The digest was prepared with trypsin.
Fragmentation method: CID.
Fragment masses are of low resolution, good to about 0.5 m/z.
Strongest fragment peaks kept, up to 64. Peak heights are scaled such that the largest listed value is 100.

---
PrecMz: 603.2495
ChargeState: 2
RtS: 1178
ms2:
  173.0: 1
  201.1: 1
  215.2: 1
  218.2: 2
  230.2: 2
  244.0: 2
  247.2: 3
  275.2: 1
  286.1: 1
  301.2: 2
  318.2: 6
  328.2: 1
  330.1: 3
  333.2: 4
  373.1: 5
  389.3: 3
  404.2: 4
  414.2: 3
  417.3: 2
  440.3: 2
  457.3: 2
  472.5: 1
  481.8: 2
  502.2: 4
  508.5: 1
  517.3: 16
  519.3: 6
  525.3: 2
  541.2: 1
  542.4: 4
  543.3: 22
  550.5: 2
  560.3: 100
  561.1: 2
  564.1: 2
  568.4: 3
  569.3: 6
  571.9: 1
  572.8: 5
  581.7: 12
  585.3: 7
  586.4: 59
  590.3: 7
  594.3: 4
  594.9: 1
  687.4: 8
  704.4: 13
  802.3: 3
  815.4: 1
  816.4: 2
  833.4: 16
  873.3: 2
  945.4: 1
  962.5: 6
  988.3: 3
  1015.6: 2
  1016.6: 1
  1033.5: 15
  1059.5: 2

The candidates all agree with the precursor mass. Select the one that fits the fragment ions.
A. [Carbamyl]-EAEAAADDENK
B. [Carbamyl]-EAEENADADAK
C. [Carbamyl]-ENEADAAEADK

[Carbamyl]-EAEENADADAK, listed as B.

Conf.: probable, 90%
Peak assignments:
218.2 → y2
244.0 → b2
333.2 → y3
373.1 → b3
404.2 → y4
517.3 → y10^2
519.3 → y5
590.3 → y6
594.3 → p-18^2
687.4 → b6 or y7-17
704.4 → y7
802.3 → b7
816.4 → y8-17
833.4 → y8
873.3 → b8
962.5 → y9
988.3 → b9
1015.6 → y10-18
1016.6 → y10-18 iso1
1033.5 → y10